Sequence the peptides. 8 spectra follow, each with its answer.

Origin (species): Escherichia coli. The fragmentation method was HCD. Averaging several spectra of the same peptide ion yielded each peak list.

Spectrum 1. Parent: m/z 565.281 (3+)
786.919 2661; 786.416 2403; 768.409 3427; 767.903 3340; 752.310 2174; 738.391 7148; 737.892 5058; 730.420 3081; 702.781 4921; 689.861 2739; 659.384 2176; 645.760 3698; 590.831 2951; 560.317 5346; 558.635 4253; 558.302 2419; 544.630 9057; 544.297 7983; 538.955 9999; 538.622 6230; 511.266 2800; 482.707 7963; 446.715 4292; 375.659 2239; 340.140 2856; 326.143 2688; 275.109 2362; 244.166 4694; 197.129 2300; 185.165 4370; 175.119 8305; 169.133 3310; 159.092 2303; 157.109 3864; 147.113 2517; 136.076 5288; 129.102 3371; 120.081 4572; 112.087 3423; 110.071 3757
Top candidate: VIGQNEAVDAVSNAIR, carrying a potassium ion in place of a proton (+37.956 Da) at an undetermined site - 0.90
Labelled peaks: imm(R-17) 112.09 | y1-18 157.11 | y1 175.12 | a2 185.17 | y5 560.32 | y6 659.38 | y7 730.42

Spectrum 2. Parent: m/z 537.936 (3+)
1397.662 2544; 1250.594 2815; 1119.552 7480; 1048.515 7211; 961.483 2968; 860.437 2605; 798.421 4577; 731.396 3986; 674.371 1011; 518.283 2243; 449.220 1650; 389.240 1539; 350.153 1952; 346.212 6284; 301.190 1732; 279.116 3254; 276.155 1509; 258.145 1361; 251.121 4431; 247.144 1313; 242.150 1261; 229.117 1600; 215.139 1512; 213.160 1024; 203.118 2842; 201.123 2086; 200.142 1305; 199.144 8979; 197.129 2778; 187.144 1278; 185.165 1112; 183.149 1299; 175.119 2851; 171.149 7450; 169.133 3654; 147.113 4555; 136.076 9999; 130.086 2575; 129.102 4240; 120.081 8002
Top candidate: VVFM(+15.99)ASTEGGVEIEK - 0.99
Labelled peaks: imm(F) 120.08 | y1-18 129.10 | y1-17 130.09 | y1 147.11 | a2 171.15 | b2 199.14 | internal-VE-28 201.12 | internal-VE 229.12 | internal-VF 247.14 | y2-18 258.15 | y2 276.16 | b3 346.21 | y3 389.24 | y4 518.28 | y6 674.37 | y7 731.40 | y8 860.44 | y9 961.48 | y10 1048.52 | y11 1119.55

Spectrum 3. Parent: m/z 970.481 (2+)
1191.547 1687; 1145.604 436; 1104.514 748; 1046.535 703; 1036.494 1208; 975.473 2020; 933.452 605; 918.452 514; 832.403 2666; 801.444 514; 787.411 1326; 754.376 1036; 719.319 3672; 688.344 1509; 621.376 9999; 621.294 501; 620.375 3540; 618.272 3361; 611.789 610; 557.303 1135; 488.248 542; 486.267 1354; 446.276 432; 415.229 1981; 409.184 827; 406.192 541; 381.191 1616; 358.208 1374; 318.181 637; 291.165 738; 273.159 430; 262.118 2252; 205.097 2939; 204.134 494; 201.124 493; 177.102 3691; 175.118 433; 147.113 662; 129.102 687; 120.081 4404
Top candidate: KM(+15.99)RFGISEGMVMAAGPGGK - 0.99
Labelled peaks: imm(F) 120.08 | y1-18 129.10 | y1 147.11 | y2 204.13 | internal-FGI 318.18 | y4 358.21 | y5 415.23 | y6 486.27 | y7 557.30 | y8 688.34 | y9 787.41 | y10 918.45 | y11 975.47 | y12 1104.51 | y13 1191.55

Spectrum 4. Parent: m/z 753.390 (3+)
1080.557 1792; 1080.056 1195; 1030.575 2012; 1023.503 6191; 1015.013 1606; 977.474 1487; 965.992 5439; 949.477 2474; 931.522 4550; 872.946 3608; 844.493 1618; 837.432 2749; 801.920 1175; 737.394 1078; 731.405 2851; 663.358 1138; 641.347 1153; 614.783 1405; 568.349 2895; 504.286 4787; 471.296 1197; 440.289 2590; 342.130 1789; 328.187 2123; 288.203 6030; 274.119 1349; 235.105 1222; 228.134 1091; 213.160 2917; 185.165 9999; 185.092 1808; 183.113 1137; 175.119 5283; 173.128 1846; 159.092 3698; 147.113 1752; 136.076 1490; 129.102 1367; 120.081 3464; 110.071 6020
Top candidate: VLDWAAEGLHNVSISQVELR plus a sodium ion in place of a proton (+21.982 Da), site not determined - 0.99
Labelled peaks: imm(H) 110.07 | imm(W) 159.09 | y1 175.12 | a2 185.17 | b2 213.16 | internal-QV 228.13 | y2 288.20 | b3 328.19 | b11(2+) 614.78 | y11(2+) 641.35 | y6 731.41 | y14(2+) 801.92 | y15(2+) 837.43 | y7 844.49 | y16(2+) 872.95 | y8 931.52 | a9 949.48 | y17(2+) 965.99 | b9 977.47 | y18(2+) 1023.50 | y9 1030.58 | y19(2+) 1080.06 | y19(2+)+i 1080.56

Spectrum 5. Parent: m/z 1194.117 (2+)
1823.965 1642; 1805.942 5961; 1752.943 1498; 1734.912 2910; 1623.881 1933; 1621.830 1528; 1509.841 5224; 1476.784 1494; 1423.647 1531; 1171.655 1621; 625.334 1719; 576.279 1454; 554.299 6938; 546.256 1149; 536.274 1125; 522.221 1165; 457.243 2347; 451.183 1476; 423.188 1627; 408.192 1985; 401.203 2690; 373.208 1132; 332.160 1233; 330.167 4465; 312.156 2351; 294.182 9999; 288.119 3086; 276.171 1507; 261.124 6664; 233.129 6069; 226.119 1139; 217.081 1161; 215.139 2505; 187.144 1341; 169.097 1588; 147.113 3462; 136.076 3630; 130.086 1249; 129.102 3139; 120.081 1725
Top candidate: ITDAYAENPQIANLLLAPYFK and a sodium ion in place of a proton (+21.982 Da), position not fixed by the fragments - 0.99
Labelled peaks: imm(F) 120.08 | imm(Y) 136.08 | y1 169.10 | a2 187.14 | b2 215.14 | internal-TD 217.08 | internal-PQ 226.12 | internal-PY-28 233.13 | internal-PY 261.12 | internal-TDA 288.12 | b3-18 312.16 | b3 330.17 | internal-APY 332.16 | a4 373.21 | b4 401.20 | internal-PYF 408.19 | internal-TDAY 451.18 | b5-18 546.26 | y4 576.28 | y10 1171.66 | y13 1509.84 | y14 1623.88 | y15-18 1734.91 | y15 1752.94 | y16-18 1805.94 | y16 1823.97

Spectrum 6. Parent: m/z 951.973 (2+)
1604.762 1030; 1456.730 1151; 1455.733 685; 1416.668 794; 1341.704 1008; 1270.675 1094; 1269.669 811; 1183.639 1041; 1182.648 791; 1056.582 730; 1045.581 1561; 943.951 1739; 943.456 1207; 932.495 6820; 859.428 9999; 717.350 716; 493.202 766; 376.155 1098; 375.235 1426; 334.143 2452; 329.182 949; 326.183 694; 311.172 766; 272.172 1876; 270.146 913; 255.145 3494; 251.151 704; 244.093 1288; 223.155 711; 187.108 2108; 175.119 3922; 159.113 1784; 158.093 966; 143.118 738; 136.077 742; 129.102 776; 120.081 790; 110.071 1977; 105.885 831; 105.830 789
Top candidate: SVM(+15.99)IDASHLPF(+0.98)AQNISR - 0.99
Labelled peaks: imm(H) 110.07 | imm(F) 120.08 | y1-17 158.09 | a2 159.11 | y1 175.12 | b2 187.11 | b3-64 270.15 | b3 334.14 | y3 375.24 | internal-M(+15.99)ID 376.16 | p-17(2+) 943.46 | p-17(2+)+i 943.95 | y10 1183.64 | y11 1270.68 | y12 1341.70 | y13 1456.73

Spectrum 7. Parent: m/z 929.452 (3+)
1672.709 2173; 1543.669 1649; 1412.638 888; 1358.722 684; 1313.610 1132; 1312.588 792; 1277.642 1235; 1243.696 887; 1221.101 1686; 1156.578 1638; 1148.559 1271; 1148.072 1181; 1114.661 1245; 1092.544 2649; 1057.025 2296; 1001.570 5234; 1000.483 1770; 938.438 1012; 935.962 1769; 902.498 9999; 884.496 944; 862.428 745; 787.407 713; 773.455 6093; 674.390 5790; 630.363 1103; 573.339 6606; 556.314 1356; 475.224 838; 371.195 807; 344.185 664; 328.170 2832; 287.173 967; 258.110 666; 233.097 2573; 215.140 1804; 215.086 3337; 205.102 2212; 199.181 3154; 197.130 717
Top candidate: MTLEQALEFIDDDELVEVTPTSIR with a sodium ion in place of a proton (+21.982 Da); the site is not settled - 0.99
Labelled peaks: internal-TL-18 197.13 | a2 205.10 | b2-18 215.09 | internal-TL 215.14 | b2 233.10 | internal-EQ 258.11 | y5(2+) 287.17 | b3-18 328.17 | internal-TLE 344.19 | internal-LEQ 371.20 | b4 475.22 | y5-17 556.31 | y5 573.34 | y6 674.39 | y7 773.46 | b7 787.41 | y15(2+) 862.43 | y8-18 884.50 | y8 902.50 | y16(2+) 935.96 | y17(2+) 1000.48 | y9 1001.57 | y18(2+) 1057.03 | y19(2+) 1092.54 | y10 1114.66 | y20(2+) 1156.58 | y21(2+) 1221.10 | y11 1243.70 | y22(2+) 1277.64 | b11 1313.61 | y12 1358.72 | b13 1543.67 | b14 1672.71

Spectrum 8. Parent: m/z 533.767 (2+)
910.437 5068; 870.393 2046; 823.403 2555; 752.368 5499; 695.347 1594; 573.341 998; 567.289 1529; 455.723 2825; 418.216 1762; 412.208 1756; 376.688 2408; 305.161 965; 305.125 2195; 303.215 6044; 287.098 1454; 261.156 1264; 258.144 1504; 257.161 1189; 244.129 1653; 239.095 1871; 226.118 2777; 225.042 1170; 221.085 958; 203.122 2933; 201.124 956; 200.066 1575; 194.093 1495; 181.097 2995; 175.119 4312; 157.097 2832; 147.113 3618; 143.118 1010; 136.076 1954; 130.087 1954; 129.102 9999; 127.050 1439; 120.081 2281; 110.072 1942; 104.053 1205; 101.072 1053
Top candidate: (+43.01)-ISAGGYGDKR - 0.99
Labelled peaks: a1 129.10 | imm(Y) 136.08 | b1 157.10 | y1 175.12 | b2-18 226.12 | b2 244.13 | y2 303.22 | y7(2+) 376.69 | y8(2+) 412.21 | y9(2+) 455.72 | y6 695.35 | y7 752.37 | y8 823.40 | y9 910.44